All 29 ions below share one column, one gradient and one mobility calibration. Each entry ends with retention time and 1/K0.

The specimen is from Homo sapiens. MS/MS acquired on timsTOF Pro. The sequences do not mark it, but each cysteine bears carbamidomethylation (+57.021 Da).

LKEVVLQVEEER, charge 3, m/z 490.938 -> 1/K0 0.802, RT 43.2 min
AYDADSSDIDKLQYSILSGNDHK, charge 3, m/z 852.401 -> 1/K0 1.072, RT 61.8 min
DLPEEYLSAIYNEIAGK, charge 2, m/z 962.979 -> 1/K0 1.145, RT 106.7 min
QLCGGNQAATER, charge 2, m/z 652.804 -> 1/K0 0.935, RT 17.2 min
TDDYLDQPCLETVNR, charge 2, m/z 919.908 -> 1/K0 1.113, RT 55.8 min
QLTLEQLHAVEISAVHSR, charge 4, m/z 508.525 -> 1/K0 0.840, RT 58.9 min
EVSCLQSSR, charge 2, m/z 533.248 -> 1/K0 0.851, RT 18.8 min
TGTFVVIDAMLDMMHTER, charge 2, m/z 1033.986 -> 1/K0 1.305, RT 102.8 min
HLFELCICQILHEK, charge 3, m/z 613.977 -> 1/K0 0.905, RT 74.5 min
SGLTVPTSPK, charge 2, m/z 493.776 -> 1/K0 0.858, RT 35.4 min
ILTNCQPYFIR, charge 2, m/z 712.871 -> 1/K0 0.991, RT 57.5 min
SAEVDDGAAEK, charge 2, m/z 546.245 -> 1/K0 0.858, RT 14.1 min
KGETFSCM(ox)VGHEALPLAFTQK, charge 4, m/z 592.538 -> 1/K0 0.869, RT 57.7 min
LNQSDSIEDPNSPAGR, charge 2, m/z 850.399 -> 1/K0 1.041, RT 32.3 min
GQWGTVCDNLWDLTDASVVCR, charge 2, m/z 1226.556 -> 1/K0 1.280, RT 90.7 min
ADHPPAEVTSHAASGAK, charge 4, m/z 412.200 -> 1/K0 0.763, RT 18.1 min
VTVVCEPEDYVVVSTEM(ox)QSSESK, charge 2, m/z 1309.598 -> 1/K0 1.309, RT 63.3 min
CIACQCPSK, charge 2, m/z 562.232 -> 1/K0 0.864, RT 17.4 min
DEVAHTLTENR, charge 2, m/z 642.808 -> 1/K0 0.926, RT 25.7 min
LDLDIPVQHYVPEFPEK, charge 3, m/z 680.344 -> 1/K0 0.877, RT 81.0 min
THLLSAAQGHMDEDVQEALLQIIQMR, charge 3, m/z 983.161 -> 1/K0 1.053, RT 97.8 min
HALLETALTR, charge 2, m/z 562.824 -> 1/K0 0.917, RT 40.8 min
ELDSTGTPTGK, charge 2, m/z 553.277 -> 1/K0 0.861, RT 20.7 min
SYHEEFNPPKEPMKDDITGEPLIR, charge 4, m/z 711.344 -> 1/K0 0.952, RT 54.6 min
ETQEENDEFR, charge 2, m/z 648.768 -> 1/K0 0.945, RT 22.5 min
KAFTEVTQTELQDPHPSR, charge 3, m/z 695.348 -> 1/K0 0.920, RT 37.4 min
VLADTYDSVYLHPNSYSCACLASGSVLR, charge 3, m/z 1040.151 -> 1/K0 1.099, RT 73.5 min
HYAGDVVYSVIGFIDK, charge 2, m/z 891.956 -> 1/K0 1.127, RT 88.7 min
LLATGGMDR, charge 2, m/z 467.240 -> 1/K0 0.837, RT 30.8 min